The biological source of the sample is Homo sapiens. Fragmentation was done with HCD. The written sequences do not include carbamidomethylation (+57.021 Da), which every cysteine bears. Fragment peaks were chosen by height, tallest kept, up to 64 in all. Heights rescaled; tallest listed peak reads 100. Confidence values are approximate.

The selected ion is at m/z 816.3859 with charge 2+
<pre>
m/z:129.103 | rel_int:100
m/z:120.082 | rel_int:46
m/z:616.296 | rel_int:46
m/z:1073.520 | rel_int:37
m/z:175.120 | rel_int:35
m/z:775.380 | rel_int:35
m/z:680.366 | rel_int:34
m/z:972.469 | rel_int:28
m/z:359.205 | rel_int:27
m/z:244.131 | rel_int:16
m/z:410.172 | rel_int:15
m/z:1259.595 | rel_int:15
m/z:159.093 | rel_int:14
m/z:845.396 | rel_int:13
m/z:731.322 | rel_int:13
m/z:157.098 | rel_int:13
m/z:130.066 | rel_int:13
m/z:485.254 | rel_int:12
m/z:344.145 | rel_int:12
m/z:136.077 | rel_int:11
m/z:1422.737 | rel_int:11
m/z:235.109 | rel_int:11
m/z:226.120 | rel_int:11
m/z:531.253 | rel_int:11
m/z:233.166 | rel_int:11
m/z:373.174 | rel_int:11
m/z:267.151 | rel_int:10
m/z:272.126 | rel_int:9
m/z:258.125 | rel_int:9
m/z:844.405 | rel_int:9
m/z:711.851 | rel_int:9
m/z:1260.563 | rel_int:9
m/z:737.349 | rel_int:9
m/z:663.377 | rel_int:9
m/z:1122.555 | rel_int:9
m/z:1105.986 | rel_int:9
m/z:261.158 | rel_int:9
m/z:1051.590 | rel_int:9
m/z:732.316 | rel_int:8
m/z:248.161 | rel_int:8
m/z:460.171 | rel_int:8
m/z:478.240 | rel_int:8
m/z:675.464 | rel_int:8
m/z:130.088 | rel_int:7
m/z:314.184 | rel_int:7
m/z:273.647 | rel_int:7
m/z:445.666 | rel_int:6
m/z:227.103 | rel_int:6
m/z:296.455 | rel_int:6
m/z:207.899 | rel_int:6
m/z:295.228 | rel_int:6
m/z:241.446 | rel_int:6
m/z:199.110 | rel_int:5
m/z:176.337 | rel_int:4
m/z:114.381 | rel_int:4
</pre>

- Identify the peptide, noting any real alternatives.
  KDEWTQLDMFYR
Confidence: 99%
Other contenders: n/a

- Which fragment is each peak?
  120.082 is imm. F, 616.296 is y4, 1073.520 is y8, 175.120 is y1, 972.469 is y7, 244.131 is b2, 1259.595 is y9, 159.093 is imm. W, 731.322 is y5, 485.254 is y3, 136.077 is imm. Y, 226.120 is b2-H2O, 373.174 is b3, 844.405 is y6, 227.103 is b2-NH3

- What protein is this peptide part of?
  L-aminoadipate-semialdehyde dehydrogenase-phosphopantetheinyl transferase (AASDHPPT, Q9NRN7), residues 164 to 175.

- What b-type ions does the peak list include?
  b2 and b3.